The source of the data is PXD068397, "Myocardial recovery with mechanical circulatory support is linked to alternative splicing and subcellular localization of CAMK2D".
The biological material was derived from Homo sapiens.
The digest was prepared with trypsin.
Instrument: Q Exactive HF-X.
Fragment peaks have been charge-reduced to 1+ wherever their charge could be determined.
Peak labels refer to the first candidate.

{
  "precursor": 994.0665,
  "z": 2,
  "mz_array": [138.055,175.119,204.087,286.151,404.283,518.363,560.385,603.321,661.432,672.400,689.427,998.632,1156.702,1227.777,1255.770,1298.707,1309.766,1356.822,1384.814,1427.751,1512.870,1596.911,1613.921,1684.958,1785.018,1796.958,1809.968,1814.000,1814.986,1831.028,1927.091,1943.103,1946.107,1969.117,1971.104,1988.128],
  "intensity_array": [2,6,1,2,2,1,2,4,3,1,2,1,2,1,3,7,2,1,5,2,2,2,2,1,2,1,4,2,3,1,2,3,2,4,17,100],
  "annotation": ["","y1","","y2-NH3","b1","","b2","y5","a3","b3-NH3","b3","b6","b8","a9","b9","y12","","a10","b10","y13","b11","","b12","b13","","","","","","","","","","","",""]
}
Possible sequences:
1. [TMTpro]-VREPVISAVEQTAQR (firm)
Mods: a TMTpro tag on the N-terminus; Chemical formula: C79[13C]7H148N24[15N]2O27; Bonds covered: 11 of 14; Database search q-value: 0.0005; Protein: Titin (TTN, Q8WZ42); Position in protein: 438-452; Organism: Homo sapiens; Measured neutral mass: 1986.118 Da; Order not shown by the fragments: P4-I6, S7-A8